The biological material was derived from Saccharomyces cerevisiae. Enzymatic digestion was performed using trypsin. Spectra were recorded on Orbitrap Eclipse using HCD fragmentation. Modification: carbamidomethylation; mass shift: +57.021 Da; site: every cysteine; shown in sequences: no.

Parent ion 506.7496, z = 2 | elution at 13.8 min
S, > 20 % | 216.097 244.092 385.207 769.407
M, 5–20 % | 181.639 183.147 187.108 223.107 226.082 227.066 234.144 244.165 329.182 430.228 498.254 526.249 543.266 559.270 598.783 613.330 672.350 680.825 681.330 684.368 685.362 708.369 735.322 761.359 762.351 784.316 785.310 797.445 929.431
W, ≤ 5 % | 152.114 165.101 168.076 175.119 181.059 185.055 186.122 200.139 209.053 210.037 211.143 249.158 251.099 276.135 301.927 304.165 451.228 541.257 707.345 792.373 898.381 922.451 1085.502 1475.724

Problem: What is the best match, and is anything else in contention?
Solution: DQPLEGEPK
Probability: 99%
Alternatives: nothing close

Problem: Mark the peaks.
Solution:
183.147,int. PL-CO
211.143,int. PL
216.097,a2
226.082,b2-H2O
227.066,b2-NH3
244.092,b2
244.165,y2
385.207,y7++
430.228,y4
526.249,int. PLEGE
541.257,y5-H2O
559.270,y5
672.350,y6
769.407,y7

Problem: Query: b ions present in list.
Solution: b2.